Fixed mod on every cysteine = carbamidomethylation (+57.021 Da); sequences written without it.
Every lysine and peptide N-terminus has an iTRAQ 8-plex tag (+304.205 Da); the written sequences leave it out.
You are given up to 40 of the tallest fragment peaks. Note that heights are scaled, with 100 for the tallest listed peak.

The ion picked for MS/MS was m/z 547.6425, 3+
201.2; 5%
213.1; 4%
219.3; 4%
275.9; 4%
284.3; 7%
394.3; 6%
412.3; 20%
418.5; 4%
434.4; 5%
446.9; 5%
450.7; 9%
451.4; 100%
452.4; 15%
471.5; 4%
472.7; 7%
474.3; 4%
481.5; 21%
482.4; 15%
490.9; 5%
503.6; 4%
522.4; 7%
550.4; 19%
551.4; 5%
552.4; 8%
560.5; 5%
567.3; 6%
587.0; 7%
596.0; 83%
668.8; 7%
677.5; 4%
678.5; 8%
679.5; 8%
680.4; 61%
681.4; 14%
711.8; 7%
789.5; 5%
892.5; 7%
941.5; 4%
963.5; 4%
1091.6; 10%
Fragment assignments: 275.9 y2^2 | 434.4 y1-NH3 | 446.9 b5^2 | 451.4 y1 | 481.5 y6^2 | 550.4 y2 | 551.4 y2 iso1 | 567.3 b2 | 596.0 b8^2 | 678.5 y3 | 680.4 b3 | 681.4 b3 iso1 | 892.5 b5 | 963.5 b6 | 1091.6 b7
Sequence: M[+15.9949]DLPDAQVK
Confidence: 0.99
Other contenders: nothing close
Chemical formula: C57[13C]14H121N17[15N]2O22S
Theoretical neutral mass: 1639.9065 Da
Explained intensity: 67%
Backbone bonds with an ion: 6 of 8
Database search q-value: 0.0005
Source protein: GTP-binding protein 10 (Gtpbp10, A6K260)
Order taken from the database: M1-D2, P4-D5

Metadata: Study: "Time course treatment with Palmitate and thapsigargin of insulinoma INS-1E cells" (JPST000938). Material from Rattus rattus was analysed. The sample was digested using trypsin. Fragment spectra were generated by CID and measured on LTQ Orbitrap Velos. Fragment m/z values are accurate only to about 0.5.